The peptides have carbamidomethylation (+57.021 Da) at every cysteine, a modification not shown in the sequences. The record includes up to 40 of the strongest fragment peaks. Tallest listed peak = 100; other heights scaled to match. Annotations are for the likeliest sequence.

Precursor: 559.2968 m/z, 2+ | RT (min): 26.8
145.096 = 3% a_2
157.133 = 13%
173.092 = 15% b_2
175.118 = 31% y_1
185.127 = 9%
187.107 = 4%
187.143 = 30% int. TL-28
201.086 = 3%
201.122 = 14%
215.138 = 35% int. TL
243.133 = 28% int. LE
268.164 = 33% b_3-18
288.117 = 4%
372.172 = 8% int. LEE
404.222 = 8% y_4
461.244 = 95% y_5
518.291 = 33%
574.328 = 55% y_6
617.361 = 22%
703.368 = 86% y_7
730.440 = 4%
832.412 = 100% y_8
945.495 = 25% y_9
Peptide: ATLEELGSAAR 0.99
Mods: none | Precursor error: +1.4 ppm | Matched intensity: 84% | Backbone bonds with an ion: 7 of 10 | Precursor neutral mass: 1116.579 Da | Residues whose order the peaks leave open: A1-T2, S8-A10

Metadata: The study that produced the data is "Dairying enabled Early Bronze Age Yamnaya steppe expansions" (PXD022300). Calculus decalcified in EDTA; proteins digested with trypsin by filter-aided sample preparation or SP3; C18 StageTip cleanup; nanoLC-MS/MS on a C18 HSS T3 column, data-dependent HCD on a Q Exactive HF or a Q Exactive. Protein digestion was performed with trypsin. These spectra were measured on Q Exactive HF.